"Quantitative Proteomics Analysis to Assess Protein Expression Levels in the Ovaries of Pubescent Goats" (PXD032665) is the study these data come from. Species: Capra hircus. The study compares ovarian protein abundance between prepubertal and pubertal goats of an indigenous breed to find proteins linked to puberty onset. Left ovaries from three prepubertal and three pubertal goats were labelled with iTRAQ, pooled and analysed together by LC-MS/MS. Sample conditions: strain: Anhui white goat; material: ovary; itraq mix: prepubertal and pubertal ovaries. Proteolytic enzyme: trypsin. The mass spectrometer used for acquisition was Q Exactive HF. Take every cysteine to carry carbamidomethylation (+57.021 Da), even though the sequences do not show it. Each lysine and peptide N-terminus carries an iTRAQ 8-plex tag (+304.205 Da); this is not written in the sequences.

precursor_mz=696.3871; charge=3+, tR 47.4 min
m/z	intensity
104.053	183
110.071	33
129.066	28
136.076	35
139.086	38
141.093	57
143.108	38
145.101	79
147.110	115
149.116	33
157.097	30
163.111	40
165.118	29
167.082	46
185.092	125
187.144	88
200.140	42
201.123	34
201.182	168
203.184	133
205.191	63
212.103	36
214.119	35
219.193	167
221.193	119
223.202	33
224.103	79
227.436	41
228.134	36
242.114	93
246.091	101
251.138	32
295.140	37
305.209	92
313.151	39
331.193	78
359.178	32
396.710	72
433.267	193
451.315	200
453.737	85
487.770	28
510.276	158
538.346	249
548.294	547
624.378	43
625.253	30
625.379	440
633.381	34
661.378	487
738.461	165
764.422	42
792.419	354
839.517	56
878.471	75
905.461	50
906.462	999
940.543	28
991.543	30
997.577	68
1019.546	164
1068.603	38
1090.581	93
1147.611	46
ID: QDLMNIAGTTLSSK
Estimated confidence: 0.99
Mods: only the fixed ones
Formula: C75[13C]14H155N23[15N]2O29S
Calculated mass: 2086.1554 Da
Share of listed intensity explained: 66%
Taxon: Capra hircus
Observed mass: 2086.139 Da
Residues whose order the peaks leave open: none
Assigned peaks: 104.053 M immonium | 129.066 internal AG | 200.140 internal NI-28 | 201.123 internal LS | 228.134 internal NI | 246.091 internal MN | 305.209 tag ion | 433.267 b1 | 451.315 y1 | 538.346 y2 | 548.294 b2 | 625.379 y3 | 633.381 a3 | 661.378 b3 | 738.461 y4 | 764.422 a4 | 792.419 b4 | 839.517 y5 | 878.471 a5 | 906.462 b5 | 991.543 a6 | 997.577 y7 | 1019.546 b6 | 1068.603 y8 | 1090.581 b7 | 1147.611 b8